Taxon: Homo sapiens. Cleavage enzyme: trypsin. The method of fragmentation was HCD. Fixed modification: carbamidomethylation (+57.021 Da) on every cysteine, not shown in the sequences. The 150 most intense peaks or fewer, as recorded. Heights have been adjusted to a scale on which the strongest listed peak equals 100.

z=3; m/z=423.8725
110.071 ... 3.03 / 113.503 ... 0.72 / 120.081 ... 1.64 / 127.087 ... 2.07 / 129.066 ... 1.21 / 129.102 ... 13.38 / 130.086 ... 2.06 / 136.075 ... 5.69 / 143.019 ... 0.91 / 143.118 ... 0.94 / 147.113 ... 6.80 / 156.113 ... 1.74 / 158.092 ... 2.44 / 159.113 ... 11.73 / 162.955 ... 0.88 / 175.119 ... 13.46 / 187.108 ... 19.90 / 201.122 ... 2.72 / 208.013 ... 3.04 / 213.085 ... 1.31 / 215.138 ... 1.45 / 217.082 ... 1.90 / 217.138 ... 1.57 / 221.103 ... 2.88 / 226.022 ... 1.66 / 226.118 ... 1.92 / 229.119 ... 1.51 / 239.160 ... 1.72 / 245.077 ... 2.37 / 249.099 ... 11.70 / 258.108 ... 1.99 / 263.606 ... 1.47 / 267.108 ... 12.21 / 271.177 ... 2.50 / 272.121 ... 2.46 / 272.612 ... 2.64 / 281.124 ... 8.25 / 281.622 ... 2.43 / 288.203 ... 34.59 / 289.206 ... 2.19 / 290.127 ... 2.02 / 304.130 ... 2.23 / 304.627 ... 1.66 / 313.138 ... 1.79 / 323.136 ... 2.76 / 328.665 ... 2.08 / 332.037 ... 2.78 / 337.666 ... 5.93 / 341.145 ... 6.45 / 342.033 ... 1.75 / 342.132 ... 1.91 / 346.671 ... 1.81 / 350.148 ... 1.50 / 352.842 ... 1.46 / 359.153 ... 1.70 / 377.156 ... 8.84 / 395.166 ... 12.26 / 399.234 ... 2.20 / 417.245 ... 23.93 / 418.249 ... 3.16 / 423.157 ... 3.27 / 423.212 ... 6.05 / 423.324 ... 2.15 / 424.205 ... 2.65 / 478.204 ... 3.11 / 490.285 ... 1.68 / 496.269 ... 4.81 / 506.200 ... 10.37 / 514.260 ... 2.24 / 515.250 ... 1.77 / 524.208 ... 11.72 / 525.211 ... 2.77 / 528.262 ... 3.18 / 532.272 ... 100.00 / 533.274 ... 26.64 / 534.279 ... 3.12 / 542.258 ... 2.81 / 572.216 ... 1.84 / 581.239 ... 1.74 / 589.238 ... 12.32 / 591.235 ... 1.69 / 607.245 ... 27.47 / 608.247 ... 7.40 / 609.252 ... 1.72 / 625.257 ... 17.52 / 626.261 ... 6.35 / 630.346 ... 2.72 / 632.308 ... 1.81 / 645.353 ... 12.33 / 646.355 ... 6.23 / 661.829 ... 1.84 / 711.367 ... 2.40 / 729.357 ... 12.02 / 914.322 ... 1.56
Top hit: EHQETIDELR (prob. 99%)
PTMs: none
Chemical formula: C52H84N16O21
Calculated monoisotopic mass: 1268.5997 Da
Error: -3.2 ppm
Share of listed intensity explained: 66%
Cleavages seen: 8 of 9
Protein: Centromere-associated protein E (CENPE, Q02224)
Protein positions: 1246-1255
Protein's organism: Homo sapiens
Measured neutral mass: 1268.596 Da
Order taken from the database: E1-H2
Interpreted peaks:
ion	m/z
y1	175.119
y2	288.203
y3	417.245
y4	532.272
y5	645.353
b2	267.108
b3	395.166
b4	524.208
b5	625.257
y1-NH3	158.092
y2-NH3	271.177
y3-H2O	399.234
y4-H2O	514.260
y4-NH3	515.250
b2-H2O	249.099
b3-H2O	377.156
b4-H2O	506.200
b5-H2O	607.245
b5-H2O++	304.130
int ID-CO	201.122
int TI	215.138
int DE-CO	217.082
int ID	229.119
int DE	245.077
int QE	258.108
int QET-H2O	341.145
int QET	359.153
Imm-H	110.071
y2 isotope	289.206
y3 isotope	418.249
b4 isotope	525.211
y4 isotope	533.274
y4 2nd isotope	534.279
b5-H2O isotope	608.247
b5-H2O 2nd isotope	609.252
b5 isotope	626.261
y5 isotope	646.355